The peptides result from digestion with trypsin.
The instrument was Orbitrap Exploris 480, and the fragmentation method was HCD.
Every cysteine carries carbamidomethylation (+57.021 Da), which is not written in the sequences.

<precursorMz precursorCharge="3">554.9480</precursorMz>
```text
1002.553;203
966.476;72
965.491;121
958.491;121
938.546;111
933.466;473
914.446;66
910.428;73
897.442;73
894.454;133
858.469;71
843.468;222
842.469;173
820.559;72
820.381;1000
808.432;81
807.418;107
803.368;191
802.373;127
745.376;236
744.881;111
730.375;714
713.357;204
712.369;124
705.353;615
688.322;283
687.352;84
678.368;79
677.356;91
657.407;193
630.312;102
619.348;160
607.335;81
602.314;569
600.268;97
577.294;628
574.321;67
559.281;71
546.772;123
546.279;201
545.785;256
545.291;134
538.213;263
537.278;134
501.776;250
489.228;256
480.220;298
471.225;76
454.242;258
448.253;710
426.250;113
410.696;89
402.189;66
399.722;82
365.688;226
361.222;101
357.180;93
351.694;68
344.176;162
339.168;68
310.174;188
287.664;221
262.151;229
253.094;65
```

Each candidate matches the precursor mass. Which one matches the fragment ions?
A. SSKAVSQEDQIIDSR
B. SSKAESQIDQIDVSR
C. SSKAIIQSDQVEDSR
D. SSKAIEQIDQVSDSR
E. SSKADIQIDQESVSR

E (SSKADIQIDQESVSR). b and y ion matches: 2 for A, 4 for B, 2 for C, 2 for D and 15 for E.

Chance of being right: 0.99
Annotated peaks: {"y2": 262.151, "y6-H2O++": 344.176, "b4-NH3": 357.180, "y3": 361.222, "b7++": 365.688, "y7++": 410.696, "y4": 448.253, "b5-H2O": 471.225, "b5": 489.228, "y5-H2O": 559.281, "a6": 574.321, "y5": 577.294, "b6": 602.314, "y6-H2O": 687.352, "y6-NH3": 688.322, "y6": 705.353, "b7-H2O": 712.369, "b7": 730.375, "y13++": 744.881, "y7-H2O": 802.373, "y7": 820.381, "b8": 843.468, "y8": 933.466, "b9": 958.491}